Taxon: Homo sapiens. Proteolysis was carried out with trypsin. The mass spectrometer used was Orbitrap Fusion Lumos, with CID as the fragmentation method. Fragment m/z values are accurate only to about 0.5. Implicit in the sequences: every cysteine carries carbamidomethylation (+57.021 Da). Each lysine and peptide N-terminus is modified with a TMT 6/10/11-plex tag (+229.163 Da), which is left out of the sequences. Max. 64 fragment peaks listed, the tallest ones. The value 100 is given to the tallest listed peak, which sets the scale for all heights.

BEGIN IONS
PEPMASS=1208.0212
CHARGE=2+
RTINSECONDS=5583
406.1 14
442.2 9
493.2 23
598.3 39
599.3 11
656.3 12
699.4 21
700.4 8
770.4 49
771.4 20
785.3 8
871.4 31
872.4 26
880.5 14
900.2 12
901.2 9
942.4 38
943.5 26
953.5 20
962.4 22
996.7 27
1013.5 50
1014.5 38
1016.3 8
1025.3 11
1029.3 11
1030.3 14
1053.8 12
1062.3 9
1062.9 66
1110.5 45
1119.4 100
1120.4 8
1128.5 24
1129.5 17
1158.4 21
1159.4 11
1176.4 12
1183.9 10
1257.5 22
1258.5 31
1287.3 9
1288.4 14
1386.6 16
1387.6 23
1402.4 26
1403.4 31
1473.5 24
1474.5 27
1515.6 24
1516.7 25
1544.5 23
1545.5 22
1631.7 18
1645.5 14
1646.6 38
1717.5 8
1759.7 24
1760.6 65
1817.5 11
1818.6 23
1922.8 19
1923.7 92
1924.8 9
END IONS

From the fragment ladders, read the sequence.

With a charge of 2+, the precursor at m/z 1208.0212 amounts to 2414.028 Da as a neutral molecule.

y-ion series, C-terminus onward, starting at 19.018 (water plus a proton):
y? 406.1: +387.1 = an unresolved gap
y? 493.2: +87.1 = S
y? 656.3: +163.1 = Y
y? 785.3: +129.0 = E
y? 900.2: +114.9 = D
y? 1029.3: +129.1 = E
y? 1158.4: +129.1 = E
y? 1287.3: +128.9 = E
y? 1402.4: +115.1 = D
y? 1473.5: +71.1 = A
y? 1544.5: +71.0 = A
y? 1645.5: +101.0 = T
y? 1817.5: +172.0 = a mass that would fit A + T, or D + G
From the end of the y ladder to the whole peptide (MH+): 597.5 = an unresolved gap

The b ions, taken from the N-terminus, build up from a proton (1.007):
b2 442.2: +441.2 = a mass that would fit D + P, or L/I + V, after taking off the terminal +229.16
b? 598.3: +156.1 = a mass that would fit R, or G + V
b? 699.4: +101.1 = T
b? 770.4: +71.0 = A
b? 871.4: +101.0 = T
b? 942.4: +71.0 = A
b? 1013.5: +71.1 = A
b? 1128.5: +115.0 = D
b? 1257.5: +129.0 = E
b? 1386.6: +129.1 = E
b? 1515.6: +129.0 = E
b? 1759.7: +244.1 = a mass that would fit D + E, or F + P, or L/I + M, or M(+15.99) + P
b? 1922.8: +163.1 = Y

These steps get as far as <gap 441.2><gap 156.1>TATAADEEEDEYS<gap 387.1>, leaving the gaps open.

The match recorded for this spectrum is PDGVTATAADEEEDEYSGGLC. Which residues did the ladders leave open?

441.2 Da is [TMT6plex]-PD, whose residues add up to 441.243.
156.1 Da is GV, whose residues add up to 156.090.
387.1 Da is GGLC[Carbamidomethyl], whose residues add up to 387.158.
Its calculated mass is 2414.027 Da, and the precursor gives 2414.028.

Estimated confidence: high, 99%
Ion assignments: 1013.5 -> b9 | 770.4 -> b6 | 1110.5 -> b10-H2O | 598.3 -> b4 | 942.4 -> b8 | 1014.5 -> b9 13C | 871.4 -> b7 | 1474.5 -> y13 13C | 943.5 -> b8 13C | 1402.4 -> y12 | 1516.7 -> b13 13C | 1759.7 -> b15 | 1515.6 -> b13 | 1473.5 -> y13 | 1128.5 -> b10 | 493.2 -> y5 | 1544.5 -> y14 | 1545.5 -> y14 13C | 1257.5 -> b11 | 699.4 -> b5 | 1158.4 -> y10 | 771.4 -> b6 13C | 1922.8 -> b16 | 1129.5 -> b10 13C | 1386.6 -> b12 | 406.1 -> y4 | 1645.5 -> y15 | 656.3 -> y6 | 900.2 -> y8 | 1029.3 -> y9 | 599.3 -> b4 13C | 1159.4 -> y10 13C | 1817.5 -> y17 | 1287.3 -> y11 | 442.2 -> b2 | 785.3 -> y7 | 700.4 -> b5 13C